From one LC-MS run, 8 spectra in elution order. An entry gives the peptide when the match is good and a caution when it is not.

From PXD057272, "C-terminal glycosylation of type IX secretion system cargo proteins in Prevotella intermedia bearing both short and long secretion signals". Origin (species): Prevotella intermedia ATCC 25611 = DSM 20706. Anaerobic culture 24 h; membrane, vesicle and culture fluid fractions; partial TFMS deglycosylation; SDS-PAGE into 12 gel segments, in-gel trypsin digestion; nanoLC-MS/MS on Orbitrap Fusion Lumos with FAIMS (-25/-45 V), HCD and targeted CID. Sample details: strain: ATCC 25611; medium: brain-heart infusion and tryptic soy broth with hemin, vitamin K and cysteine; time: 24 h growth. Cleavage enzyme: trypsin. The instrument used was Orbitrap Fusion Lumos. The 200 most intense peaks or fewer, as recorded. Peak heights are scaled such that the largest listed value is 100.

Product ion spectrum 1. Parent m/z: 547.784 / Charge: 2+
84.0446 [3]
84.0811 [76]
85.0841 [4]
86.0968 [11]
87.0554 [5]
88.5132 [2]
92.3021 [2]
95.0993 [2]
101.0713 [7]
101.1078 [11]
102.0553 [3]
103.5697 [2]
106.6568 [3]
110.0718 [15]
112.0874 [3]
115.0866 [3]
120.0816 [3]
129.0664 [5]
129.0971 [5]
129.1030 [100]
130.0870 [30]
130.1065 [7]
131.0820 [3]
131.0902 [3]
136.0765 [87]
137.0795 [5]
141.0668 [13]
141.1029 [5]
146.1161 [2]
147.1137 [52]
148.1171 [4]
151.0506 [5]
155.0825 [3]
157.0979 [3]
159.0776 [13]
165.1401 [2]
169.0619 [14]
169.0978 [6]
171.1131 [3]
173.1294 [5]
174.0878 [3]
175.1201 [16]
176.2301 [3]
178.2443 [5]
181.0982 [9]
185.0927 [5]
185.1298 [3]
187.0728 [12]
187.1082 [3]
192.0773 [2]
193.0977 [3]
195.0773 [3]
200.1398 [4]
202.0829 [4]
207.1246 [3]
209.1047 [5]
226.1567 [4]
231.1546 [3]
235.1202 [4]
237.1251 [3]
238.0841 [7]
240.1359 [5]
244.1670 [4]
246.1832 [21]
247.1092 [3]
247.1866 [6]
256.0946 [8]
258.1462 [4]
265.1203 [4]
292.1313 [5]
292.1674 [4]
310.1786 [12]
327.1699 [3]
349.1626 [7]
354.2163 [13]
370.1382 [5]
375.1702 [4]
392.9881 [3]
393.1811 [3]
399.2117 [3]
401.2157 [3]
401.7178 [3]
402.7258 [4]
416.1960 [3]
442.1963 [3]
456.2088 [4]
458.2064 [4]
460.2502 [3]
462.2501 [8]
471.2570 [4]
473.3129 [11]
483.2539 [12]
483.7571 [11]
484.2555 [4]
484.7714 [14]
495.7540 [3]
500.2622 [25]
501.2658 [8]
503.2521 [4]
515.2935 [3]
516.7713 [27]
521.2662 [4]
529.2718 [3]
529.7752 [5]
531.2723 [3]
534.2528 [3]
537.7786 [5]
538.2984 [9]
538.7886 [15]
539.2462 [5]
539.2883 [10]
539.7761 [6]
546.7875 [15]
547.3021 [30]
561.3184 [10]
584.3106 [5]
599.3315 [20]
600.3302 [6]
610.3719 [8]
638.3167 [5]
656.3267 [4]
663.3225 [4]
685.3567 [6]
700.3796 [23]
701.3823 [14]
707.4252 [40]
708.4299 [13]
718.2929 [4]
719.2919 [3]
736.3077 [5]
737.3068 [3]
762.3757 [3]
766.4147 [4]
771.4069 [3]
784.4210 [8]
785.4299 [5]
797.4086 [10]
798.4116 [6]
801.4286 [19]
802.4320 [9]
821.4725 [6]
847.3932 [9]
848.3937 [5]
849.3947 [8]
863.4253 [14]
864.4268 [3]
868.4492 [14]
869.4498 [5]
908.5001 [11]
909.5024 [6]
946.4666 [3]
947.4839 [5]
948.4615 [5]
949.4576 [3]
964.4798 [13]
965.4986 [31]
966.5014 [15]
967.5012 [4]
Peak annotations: y_1 (147.1137) | y_2 (246.1832) | y_4 (473.3129) | y_5 (610.3719) | y_6 (707.4252) | y_6++ (354.2163) | y_7 (821.4725) | y_8 (908.5001) | b_2 (187.0728) | b_7 (736.3077) | b_8 (849.3947) | b_9 (948.4615) | y_1-H2O (129.1030) | y_1-NH3 (130.0870) | y_7-NH3++ (402.7258) | b_2-H2O (169.0619) | b_3-H2O (256.0946) | b_4-H2O (370.1382) | b_7-H2O (718.2929) | b_8-H2O++ (416.1960) | a_2 (159.0776) | NPH internal (349.1626) | PHNL internal (462.2501) | PHNLV internal (561.3184) | imm(K-NH3) (84.0811) | imm(L/I) (86.0968) | imm(N) (87.0554) | imm(K) (101.1078) | imm(H) (110.0718) | imm(K-NH3) iso1 (85.0841) | y_1-H2O iso1 (130.1065) | y_1-NH3 iso1 (131.0902) | y_1 iso1 (148.1171) | y_2 iso1 (247.1866) | y_6 iso1 (708.4299) | b_7-H2O iso1 (719.2919) | b_7 iso1 (737.3068) | y_8 iso1 (909.5024) | b_9 iso1 (949.4576)
Putative peptide: (+42.01)-GSSNPHNLVK
P(correct): 0.80
Observed mass: 1093.553 Da

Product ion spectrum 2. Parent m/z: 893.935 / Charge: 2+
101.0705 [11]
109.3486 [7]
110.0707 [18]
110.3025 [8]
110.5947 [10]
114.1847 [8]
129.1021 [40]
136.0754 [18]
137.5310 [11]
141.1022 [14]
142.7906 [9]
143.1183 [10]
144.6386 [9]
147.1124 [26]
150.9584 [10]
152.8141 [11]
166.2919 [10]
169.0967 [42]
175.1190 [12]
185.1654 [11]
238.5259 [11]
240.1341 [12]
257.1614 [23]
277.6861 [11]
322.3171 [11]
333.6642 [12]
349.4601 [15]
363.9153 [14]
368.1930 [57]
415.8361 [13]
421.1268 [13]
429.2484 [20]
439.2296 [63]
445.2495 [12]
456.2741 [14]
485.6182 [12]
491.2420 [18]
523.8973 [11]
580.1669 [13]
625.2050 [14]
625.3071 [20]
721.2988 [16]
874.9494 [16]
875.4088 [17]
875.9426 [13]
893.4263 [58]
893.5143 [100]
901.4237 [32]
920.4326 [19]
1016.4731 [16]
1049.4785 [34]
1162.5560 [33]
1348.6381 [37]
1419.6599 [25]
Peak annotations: y_1 (147.1124) | y_5 (491.2420) | y_7 (721.2988) | y_9 (920.4326) | y_10 (1049.4785) | y_11 (1162.5560) | y_12 (1348.6381) | y_13 (1419.6599) | b_2 (169.0967) | b_3 (240.1341) | b_4 (368.1930) | b_5 (439.2296) | b_6 (625.3071) | y_1-H2O (129.1021) | a_2 (141.1022) | imm(Q) (101.0705)
Putative peptide: (+26.02)-AAAQAWIEAKDDADASK
P(correct): 0.85
Modified residues: an acetaldehyde adduct on the N-terminus; Backbone bonds with an ion: 10 of 16; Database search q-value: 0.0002; Source protein: Pyruvate:ferredoxin (Flavodoxin) oxidoreductase (nifJ, A0A2M8TLQ2); Observed mass: 1785.855 Da

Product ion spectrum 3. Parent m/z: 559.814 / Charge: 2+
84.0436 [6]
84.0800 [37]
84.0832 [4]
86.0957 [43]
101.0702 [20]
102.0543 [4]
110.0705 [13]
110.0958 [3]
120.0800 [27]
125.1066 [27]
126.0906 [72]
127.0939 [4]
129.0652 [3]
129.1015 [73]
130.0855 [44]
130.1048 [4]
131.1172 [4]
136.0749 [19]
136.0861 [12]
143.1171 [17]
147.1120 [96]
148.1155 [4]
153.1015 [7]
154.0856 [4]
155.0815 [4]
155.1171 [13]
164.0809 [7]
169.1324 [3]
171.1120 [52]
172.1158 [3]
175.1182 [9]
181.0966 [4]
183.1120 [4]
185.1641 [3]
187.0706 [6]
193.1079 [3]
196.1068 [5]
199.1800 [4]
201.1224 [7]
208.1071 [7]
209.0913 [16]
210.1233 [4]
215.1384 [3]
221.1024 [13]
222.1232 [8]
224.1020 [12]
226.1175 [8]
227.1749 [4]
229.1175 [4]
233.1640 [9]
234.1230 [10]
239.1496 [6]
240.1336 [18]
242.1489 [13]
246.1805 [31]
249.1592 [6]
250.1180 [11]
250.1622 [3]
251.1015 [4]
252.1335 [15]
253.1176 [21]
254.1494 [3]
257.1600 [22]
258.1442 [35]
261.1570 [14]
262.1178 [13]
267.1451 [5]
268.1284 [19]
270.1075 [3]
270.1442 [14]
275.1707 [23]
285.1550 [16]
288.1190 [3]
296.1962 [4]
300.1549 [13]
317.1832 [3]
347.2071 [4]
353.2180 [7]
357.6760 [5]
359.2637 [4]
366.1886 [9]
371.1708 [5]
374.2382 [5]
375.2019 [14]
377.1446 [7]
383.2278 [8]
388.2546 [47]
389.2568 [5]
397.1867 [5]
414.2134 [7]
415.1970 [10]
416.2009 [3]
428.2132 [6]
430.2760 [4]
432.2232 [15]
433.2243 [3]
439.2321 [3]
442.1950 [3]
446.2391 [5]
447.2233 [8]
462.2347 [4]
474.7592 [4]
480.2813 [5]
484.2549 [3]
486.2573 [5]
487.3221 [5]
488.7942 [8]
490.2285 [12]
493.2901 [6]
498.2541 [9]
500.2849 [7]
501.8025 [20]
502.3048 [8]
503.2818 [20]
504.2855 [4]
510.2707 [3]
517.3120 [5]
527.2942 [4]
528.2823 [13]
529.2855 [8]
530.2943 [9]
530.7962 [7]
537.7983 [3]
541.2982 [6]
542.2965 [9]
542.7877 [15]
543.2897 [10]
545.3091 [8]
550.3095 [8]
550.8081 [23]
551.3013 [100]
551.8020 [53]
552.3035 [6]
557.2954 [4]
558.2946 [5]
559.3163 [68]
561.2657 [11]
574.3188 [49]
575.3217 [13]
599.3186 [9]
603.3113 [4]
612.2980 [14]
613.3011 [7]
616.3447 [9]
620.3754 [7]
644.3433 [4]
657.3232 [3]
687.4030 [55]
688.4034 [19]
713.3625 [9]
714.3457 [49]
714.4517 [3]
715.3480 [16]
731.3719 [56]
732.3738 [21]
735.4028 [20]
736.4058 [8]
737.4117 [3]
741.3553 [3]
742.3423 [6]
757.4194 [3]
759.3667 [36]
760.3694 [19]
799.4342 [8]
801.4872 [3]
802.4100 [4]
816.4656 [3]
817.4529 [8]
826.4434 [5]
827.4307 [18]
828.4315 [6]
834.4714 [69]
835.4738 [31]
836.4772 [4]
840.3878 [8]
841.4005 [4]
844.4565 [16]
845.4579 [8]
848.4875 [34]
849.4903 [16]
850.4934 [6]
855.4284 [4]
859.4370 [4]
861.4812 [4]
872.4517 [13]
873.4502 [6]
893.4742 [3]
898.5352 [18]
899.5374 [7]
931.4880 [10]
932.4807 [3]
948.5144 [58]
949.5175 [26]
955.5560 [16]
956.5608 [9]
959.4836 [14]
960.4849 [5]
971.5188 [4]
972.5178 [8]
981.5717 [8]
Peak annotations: y_1 (147.1120) | y_2 (275.1707) | y_3 (388.2546) | y_4 (503.2818) | y_5 (574.3188) | y_6 (687.4030) | y_7 (834.4714) | y_8 (948.5144) | y_8++ (474.7592) | b_1 (171.1120) | b_2 (285.1550) | b_3 (432.2232) | b_4 (545.3091) | b_5 (616.3447) | b_6 (731.3719) | b_6++ (366.1886) | b_7 (844.4565) | b_8 (972.5178) | y_1-H2O (129.1015) | y_1-NH3 (130.0855) | y_2-NH3 (258.1442) | y_4-NH3 (486.2573) | y_5-NH3 (557.2954) | y_7-H2O (816.4656) | y_8-NH3 (931.4880) | b_2-H2O (267.1451) | b_2-NH3 (268.1284) | b_3-H2O (414.2134) | b_3-NH3 (415.1970) | b_4-H2O (527.2942) | b_4-NH3 (528.2823) | b_5-NH3 (599.3186) | b_6-H2O (713.3625) | b_6-NH3 (714.3457) | b_6-NH3++ (357.6760) | b_7-H2O (826.4434) | b_7-NH3 (827.4307) | a_1 (143.1171) | a_2 (257.1600) | a_4 (517.3120) | prec-H2O++ (550.8081) | prec-NH3++ (551.3013) | AD internal (187.0706) | DL-CO internal (201.1224) | DL internal (229.1175) | FL-CO internal (233.1640) | NF-CO internal (234.1230) | LQ internal (242.1489) | FL internal (261.1570) | NF internal (262.1178) | LAD internal (300.1549) | NFL internal (375.2019) | ADLQ internal (428.2132) | NFLA internal (446.2391) | FLAD internal (447.2233) | imm(Q-NH3) (84.0436) | imm(K-NH3) (84.0800) | imm(L/I) (86.0957) | imm(Q) (101.0702) | imm(F) (120.0800) | y_1-H2O iso1 (130.1048) | y_1 iso1 (148.1155) | b_1 iso1 (172.1158) | y_3 iso1 (389.2568) | b_3-NH3 iso1 (416.2009) | b_3 iso1 (433.2243) | y_4 iso1 (504.2855) | b_4-NH3 iso1 (529.2855) | prec-NH3++ iso1 (551.8020) | prec-NH3++ iso2 (552.3035) | y_5 iso1 (575.3217) | y_6 iso1 (688.4034) | b_6-NH3 iso1 (715.3480) | b_6 iso1 (732.3738) | b_7-NH3 iso1 (828.4315) | y_7 iso1 (835.4738) | y_7 iso2 (836.4772) | b_7 iso1 (845.4579) | y_8 iso1 (949.5175)
Putative peptide: (+42.01)-KNFLADLQK
P(correct): 0.90
Modified residues: acetylation on the N-terminus; Backbone bonds with an ion: 8 of 8; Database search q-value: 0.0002; Observed mass: 1117.613 Da

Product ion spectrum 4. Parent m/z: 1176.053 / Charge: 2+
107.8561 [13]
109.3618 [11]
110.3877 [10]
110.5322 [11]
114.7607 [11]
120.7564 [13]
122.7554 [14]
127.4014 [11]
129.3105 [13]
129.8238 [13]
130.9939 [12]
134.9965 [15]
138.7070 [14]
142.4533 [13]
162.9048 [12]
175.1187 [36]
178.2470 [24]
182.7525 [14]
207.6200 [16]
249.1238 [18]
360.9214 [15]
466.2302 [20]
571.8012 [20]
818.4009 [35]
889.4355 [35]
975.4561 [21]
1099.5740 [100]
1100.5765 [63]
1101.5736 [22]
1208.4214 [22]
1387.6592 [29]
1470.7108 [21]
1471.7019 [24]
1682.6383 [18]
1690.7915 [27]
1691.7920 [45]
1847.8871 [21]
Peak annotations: y_1 (175.1187) | y_7 (818.4009) | y_8 (889.4355) | y_10 (1099.5740) | y_12 (1387.6592) | y_15-CH4SO (1690.7915) | y_10 iso1 (1100.5765) | y_10 iso2 (1101.5736) | y_15-CH4SO iso1 (1691.7920)
Putative peptide: LPTEGVGYM(+15.99)C(+57.02)QPLAANSE(+14.02)IDR
P(correct): 0.30
Lower-ranked matches: LPTEGVGYM(+15.99)C(+57.02)QPLAANSEID(+14.02)R [0.05]
The site of the modification is ambiguous.
Observed mass: 2350.091 Da

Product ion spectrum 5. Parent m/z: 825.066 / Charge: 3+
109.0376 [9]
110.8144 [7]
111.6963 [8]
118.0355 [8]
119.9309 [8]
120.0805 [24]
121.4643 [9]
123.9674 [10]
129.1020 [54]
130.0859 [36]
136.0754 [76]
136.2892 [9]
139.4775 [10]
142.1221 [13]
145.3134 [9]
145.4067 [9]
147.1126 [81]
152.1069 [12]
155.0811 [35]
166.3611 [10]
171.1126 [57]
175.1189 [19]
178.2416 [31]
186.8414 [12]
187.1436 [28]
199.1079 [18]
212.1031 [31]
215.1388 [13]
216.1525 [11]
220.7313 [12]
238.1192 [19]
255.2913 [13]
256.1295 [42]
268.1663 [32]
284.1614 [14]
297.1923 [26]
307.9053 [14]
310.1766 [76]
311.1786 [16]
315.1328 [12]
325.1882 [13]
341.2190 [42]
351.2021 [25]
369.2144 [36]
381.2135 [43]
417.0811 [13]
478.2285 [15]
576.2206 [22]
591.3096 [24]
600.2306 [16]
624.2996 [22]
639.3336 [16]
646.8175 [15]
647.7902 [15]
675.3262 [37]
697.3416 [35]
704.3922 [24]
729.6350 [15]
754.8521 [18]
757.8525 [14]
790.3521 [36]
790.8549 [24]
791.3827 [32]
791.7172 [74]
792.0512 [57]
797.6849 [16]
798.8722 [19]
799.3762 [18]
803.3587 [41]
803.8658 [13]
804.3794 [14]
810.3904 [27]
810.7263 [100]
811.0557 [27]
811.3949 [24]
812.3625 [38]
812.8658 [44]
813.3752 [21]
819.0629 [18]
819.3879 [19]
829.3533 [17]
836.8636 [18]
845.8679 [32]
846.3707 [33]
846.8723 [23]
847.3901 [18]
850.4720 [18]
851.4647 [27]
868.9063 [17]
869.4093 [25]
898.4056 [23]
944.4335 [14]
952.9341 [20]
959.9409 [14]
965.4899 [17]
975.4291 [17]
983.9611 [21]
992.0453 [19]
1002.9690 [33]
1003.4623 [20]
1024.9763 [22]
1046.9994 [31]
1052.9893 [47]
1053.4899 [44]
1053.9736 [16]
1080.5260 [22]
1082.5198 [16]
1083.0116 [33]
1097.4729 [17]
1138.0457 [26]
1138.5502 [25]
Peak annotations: y_1 (147.1126) | y_2 (310.1766) | y_3 (381.2135) | y_5 (624.2996) | y_7 (850.4720) | y_8 (965.4899) | y_9 (1080.5260) | y_14++ (845.8679) | y_16++ (952.9341) | y_18++ (1052.9893) | y_20++ (1138.0457) | y_21+++ (791.3827) | b_2 (199.1079) | b_3 (256.1295) | b_4 (369.2144) | y_1-H2O (129.1020) | y_1-NH3 (130.0859) | y_14-H2O++ (836.8636) | b_3-H2O (238.1192) | b_4-H2O (351.2021) | a_2 (171.1126) | a_4 (341.2190) | prec-H2O+++ (819.0629) | PGL internal (268.1663) | NEA internal (315.1328) | LPN internal (325.1882) | imm(F) (120.0805) | imm(Y) (136.0754) | y_2 iso1 (311.1786) | y_21+++ iso1 (791.7172) | y_21+++ iso2 (792.0512) | y_14++ iso1 (846.3707) | y_14++ iso2 (846.8723) | y_18++ iso1 (1053.4899) | y_20++ iso1 (1138.5502)
Putative peptide: TPGLTVTLPNFVDDDIINEAYK and a calcium ion in place of two protons (+37.947 Da), position not fixed by the fragments
P(correct): 0.90
Source protein: Urocanate hydratase (hutU, A0A2A6EE48); Observed mass: 2472.176 Da

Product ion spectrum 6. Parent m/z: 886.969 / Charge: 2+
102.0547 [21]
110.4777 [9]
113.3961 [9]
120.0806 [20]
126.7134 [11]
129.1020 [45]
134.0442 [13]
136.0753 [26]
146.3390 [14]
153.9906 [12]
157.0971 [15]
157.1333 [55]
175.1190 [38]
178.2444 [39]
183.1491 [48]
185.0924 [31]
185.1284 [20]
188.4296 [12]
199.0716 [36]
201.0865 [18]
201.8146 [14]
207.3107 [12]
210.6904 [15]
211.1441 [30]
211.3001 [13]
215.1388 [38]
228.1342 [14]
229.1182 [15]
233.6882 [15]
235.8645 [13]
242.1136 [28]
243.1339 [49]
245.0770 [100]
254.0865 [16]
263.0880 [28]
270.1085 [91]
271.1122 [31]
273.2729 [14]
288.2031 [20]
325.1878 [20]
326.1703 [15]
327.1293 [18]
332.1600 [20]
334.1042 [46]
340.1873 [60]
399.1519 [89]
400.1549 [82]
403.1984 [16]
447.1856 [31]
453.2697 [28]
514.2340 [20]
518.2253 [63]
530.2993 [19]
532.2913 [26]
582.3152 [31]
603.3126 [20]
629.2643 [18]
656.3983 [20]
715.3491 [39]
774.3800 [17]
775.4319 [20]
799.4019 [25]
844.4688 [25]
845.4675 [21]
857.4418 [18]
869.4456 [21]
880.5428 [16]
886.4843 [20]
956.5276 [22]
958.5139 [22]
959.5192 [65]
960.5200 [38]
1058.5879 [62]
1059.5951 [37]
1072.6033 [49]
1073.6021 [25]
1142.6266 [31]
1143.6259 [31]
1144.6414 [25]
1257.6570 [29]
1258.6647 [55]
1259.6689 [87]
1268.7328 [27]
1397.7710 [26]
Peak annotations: y_1 (134.0442) | y_2 (263.0880) | y_6 (715.3491) | y_8 (956.5276) | y_10 (1142.6266) | b_2 (185.1284) | b_3 (403.1984) | b_4 (518.2253) | b_9 (1058.5879) | b_11 (1268.7328) | b_12 (1397.7710) | y_2-H2O (245.0770) | b_7-H2O (799.4019) | a_2 (157.1333) | PIE internal (340.1873) | LW(+31.99)D internal (447.1856) | LPIE internal (453.2697) | PIEIE internal (582.3152) | imm(E) (102.0547) | b_9 iso1 (1059.5951) | y_10 iso1 (1143.6259)
Putative peptide: ALW(+31.99)DLSVKLPIEIED
P(correct): 0.90
Modified residues: dioxidation on W3; Backbone bonds with an ion: 10 of 14; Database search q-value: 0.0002; Observed mass: 1771.923 Da

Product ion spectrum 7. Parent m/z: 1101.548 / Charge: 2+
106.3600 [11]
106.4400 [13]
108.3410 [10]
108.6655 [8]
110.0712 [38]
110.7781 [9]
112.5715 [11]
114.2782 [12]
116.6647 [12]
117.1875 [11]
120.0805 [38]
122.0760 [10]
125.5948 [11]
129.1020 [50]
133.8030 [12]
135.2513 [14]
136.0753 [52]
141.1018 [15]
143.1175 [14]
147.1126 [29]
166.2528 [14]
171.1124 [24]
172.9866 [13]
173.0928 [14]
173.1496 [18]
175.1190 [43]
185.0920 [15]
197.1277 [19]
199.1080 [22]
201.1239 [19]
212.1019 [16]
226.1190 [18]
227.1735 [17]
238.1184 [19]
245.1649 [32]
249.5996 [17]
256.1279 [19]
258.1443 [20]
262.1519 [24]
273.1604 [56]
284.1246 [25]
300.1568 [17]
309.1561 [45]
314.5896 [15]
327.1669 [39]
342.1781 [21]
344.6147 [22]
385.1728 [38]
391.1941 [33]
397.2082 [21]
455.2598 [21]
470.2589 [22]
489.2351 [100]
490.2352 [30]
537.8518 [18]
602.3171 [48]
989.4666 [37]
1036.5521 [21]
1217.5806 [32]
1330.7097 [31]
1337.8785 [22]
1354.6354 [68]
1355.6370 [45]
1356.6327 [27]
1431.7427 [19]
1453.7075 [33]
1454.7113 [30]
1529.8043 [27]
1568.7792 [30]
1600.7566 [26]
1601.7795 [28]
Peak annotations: y_1 (175.1190) | y_2 (262.1519) | y_3 (391.1941) | y_9 (989.4666) | y_11 (1217.5806) | y_12 (1354.6354) | y_13 (1453.7075) | b_2 (273.1604) | b_4 (489.2351) | b_5 (602.3171) | a_2 (245.1649) | imm(H) (110.0712) | imm(F) (120.0805) | b_4 iso1 (490.2352) | y_12 iso1 (1355.6370) | y_12 iso2 (1356.6327) | y_13 iso1 (1454.7113)
Putative peptide: (+26.02)-VFTDIFVHDLGVNNVDESR
P(correct): 0.85
Modified residues: an acetaldehyde adduct on the N-terminus; Backbone bonds with an ion: 10 of 18; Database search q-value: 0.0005; Observed mass: 2201.081 Da

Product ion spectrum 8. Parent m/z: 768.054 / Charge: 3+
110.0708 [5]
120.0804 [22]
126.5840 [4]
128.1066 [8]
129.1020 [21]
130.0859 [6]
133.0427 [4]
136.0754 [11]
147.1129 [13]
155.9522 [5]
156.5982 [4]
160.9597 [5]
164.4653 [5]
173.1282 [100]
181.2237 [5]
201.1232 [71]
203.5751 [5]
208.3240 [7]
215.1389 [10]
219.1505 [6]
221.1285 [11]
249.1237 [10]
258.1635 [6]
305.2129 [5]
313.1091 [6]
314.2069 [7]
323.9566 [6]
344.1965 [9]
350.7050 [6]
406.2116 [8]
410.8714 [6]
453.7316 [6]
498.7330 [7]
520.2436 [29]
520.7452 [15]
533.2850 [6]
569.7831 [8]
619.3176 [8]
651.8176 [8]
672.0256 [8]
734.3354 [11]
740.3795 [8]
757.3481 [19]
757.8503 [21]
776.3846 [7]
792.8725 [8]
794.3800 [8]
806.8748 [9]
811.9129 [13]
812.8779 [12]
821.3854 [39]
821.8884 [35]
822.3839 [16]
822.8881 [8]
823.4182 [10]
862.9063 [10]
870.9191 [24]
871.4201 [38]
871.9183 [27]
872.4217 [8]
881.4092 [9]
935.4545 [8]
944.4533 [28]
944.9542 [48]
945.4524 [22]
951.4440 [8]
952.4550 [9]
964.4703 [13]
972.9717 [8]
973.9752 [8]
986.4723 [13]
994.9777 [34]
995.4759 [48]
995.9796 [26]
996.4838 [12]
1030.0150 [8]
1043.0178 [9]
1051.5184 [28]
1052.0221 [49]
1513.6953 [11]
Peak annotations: y_1 (147.1129) | y_3 (406.2116) | y_7 (823.4182) | y_8 (952.4550) | y_13 (1513.6953) | y_13++ (757.3481) | y_14++ (792.8725) | y_15++ (821.3854) | y_16++ (870.9191) | y_17++ (944.4533) | y_18++ (994.9777) | y_19++ (1051.5184) | b_2 (201.1232) | b_3 (314.2069) | y_1-H2O (129.1020) | y_1-NH3 (130.0859) | y_15-NH3++ (812.8779) | y_17-H2O++ (935.4545) | y_18-NH3++ (986.4723) | a_2 (173.1282) | IT internal (215.1389) | TF-CO internal (221.1285) | TF internal (249.1237) | imm(F) (120.0804) | imm(C(cam)) (133.0427) | y_13++ iso1 (757.8503) | y_15++ iso1 (821.8884) | y_15++ iso2 (822.3839) | y_15++ iso3 (822.8881) | y_16++ iso1 (871.4201) | y_16++ iso2 (871.9183) | y_16++ iso3 (872.4217) | y_17++ iso1 (944.9542) | y_17++ iso2 (945.4524) | y_18++ iso1 (995.4759) | y_18++ iso2 (995.9796) | y_18++ iso3 (996.4838) | y_19++ iso1 (1052.0221)
Putative peptide: TVITFVGAPDVVLEAAFQC(+57.02)VK and a calcium ion in place of two protons (+37.947 Da), position not fixed by the fragments
P(correct): 0.90
Observed mass: 2301.140 Da